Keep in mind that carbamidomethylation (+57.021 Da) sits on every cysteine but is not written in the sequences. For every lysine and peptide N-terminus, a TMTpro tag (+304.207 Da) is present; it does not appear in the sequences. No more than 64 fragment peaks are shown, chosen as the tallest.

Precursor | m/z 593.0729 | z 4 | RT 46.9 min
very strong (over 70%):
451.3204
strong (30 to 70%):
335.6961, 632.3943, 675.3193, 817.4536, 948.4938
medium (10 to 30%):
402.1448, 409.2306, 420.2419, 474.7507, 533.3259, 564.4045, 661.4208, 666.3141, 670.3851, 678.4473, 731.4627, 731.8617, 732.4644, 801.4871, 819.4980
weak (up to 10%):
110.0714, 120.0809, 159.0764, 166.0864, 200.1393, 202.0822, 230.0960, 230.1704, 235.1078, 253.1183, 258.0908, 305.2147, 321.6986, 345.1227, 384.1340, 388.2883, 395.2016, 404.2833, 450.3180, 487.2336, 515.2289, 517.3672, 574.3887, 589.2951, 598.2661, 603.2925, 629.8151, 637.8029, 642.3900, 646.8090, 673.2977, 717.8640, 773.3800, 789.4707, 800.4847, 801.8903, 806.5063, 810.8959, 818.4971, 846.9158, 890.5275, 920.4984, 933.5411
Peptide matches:
- DIHFMPCSGLTGANIK: 0.50
- DIHFMPCSGLTGANLK: 0.50
The I/L forms fit the peaks equally well.
Precursor neutral mass: 2368.262 Da
Peaks accounted for for the leading candidate:
  451.3204 y1
  564.4045 y2
  678.4473 y3
  806.5063 y5
  420.2419 b1
  533.3259 b2
  670.3851 b3
  335.6961 b3^2
  817.4536 b4
  409.2306 b4^2
  948.4938 b5
  474.7507 b5^2
  603.2925 b7^2
  646.8090 b8^2
  675.3193 b9^2
  731.8617 b10^2
  810.8959 b12^2
  661.4208 y3-NH3
  732.4644 y4-NH3
  890.5275 y6-NH3
  637.8029 b8-H2O^2
  666.3141 b9-H2O^2
  773.3800 b11-H2O^2
  801.8903 b12-H2O^2
  642.3900 a3
  920.4984 a5
  159.0764 internal TG
  230.0960 internal PC-CO
  258.0908 internal PC
  345.1227 internal PCS
  402.1448 internal PCSG
  515.2289 internal PCSGL
  110.0714 immonium H
  120.0809 immonium F
  305.2147 whole tag

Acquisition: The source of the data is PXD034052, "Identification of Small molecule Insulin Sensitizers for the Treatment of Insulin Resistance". Source organism: Mus musculus. Recorded for this sample: multiplex: pooled TMTpro-16plex channels of mixed experimental conditions. Protein cleavage by trypsin. Mass spectrometer Orbitrap Eclipse, fragmentation HCD.